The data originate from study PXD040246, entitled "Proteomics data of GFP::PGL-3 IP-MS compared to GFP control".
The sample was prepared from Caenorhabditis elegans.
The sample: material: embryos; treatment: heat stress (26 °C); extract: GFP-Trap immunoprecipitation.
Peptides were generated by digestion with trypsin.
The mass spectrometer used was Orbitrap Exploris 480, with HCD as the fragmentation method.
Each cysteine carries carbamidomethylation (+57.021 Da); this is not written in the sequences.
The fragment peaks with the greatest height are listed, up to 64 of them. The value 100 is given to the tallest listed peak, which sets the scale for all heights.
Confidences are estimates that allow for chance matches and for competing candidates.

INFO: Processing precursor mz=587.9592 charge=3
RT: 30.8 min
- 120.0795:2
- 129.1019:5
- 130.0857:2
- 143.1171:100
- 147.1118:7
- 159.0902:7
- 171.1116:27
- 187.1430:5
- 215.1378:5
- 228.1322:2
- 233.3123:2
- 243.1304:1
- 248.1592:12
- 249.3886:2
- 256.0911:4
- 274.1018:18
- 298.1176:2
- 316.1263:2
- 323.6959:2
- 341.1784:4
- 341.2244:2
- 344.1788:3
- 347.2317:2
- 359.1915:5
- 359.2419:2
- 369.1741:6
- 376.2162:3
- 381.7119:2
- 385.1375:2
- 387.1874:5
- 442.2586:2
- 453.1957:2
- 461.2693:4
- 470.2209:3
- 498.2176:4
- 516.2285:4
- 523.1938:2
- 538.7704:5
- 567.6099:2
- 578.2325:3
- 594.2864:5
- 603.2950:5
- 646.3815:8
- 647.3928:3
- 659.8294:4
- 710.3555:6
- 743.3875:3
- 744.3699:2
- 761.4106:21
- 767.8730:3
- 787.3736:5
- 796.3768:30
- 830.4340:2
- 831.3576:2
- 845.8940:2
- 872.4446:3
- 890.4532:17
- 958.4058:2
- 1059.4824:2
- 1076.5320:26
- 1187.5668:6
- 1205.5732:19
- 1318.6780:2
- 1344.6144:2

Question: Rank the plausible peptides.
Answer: AVGDTIEWEDGKNVTK, probability 0.99

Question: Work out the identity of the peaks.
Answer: 129.10 = y1-H2O+, 130.09 = y1-NH3+, 143.12 = a2+, 147.11 = y1+, 159.09 = imm. W, 171.11 = b2+, 187.14 = TI-CO internal, 215.14 = TI internal, 228.13 = b3+, 243.13 = IE internal, 248.16 = y2+, 256.09 = GDT-H2O internal, 274.10 = GDT internal, 298.12 = EW-H2O internal, 316.13 = EW internal, 323.70 = y6++, 344.18 = TIE internal, 347.23 = y3+, 387.19 = GDTI internal, 461.27 = y4+, 538.77 = y9++, 594.29 = y10-H2O++, 603.30 = y10++, 646.38 = y6+, 659.83 = y11++, 710.36 = y12++, 761.41 = y7+, 767.87 = y13++, 787.37 = y14-H2O++, 796.38 = y14++, 872.44 = y8-H2O+, 890.45 = y8+, 1076.53 = y9+, 1187.57 = y10-H2O+, 1205.57 = y10+

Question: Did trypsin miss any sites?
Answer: 1 missed, following K12.

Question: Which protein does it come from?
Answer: Nucleosome assembly protein 1-like 1 (nap-1, Q19007), residues 199 to 214.